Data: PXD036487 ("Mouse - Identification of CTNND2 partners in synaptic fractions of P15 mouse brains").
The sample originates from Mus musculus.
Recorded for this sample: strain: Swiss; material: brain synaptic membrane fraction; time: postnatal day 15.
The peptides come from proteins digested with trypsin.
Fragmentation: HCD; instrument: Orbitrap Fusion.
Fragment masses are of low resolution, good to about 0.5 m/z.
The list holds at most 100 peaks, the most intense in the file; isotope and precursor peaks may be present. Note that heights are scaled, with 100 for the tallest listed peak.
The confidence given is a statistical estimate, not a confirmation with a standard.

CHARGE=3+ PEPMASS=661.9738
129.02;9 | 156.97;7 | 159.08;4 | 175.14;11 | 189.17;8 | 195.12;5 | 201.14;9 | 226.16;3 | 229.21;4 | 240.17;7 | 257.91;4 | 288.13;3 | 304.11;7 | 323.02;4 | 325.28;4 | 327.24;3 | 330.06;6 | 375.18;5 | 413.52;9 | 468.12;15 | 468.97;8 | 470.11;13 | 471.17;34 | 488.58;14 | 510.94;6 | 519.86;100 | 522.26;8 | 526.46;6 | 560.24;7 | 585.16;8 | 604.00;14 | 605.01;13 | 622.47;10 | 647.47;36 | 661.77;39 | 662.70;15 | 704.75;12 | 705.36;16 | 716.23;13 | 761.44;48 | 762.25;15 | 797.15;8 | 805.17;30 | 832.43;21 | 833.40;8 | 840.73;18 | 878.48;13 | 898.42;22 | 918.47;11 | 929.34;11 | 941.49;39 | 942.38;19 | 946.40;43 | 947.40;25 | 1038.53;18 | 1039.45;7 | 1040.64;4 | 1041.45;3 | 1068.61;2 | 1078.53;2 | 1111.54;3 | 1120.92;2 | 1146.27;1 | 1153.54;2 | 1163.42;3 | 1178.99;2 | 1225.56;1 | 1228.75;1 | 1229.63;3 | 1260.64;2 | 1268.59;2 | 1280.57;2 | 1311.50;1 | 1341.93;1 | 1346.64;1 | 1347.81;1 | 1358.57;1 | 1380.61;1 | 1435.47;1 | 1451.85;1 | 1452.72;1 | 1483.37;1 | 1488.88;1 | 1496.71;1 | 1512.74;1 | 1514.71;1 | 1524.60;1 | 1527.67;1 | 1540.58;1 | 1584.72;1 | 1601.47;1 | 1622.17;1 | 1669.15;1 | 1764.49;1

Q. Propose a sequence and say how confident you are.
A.
- AREAAFDANPPQMDSHAR - 98%

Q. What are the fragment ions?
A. y9 2+ or y14 3+ = 519.86, b7 = 761.44, b9 = 946.40, y8 = 941.49, y8 2+ = 471.17, b9 isotope = 947.40, b8 = 832.43, y8 isotope = 942.38, y9 = 1038.53, b7 isotope = 762.25, y4 = 470.11, y6 = 716.23, b9-NH3 = 929.34, y1 = 175.14, b8 isotope = 833.40, b10 2+ = 522.26, y5 = 585.16, y9 isotope = 1039.45, y9-H2O 2+ = 510.94, y2-NH3 = 229.21, b12 = 1268.59, b14 = 1514.71

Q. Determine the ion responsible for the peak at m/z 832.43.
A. m/z 832.43: b8, the first 8 residues (AREAAFDA), charge 1+.

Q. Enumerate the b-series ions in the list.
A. b7, b8, b9, b10, b12 and b14.

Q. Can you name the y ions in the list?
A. y1, y4, y5, y6, y8 and y9.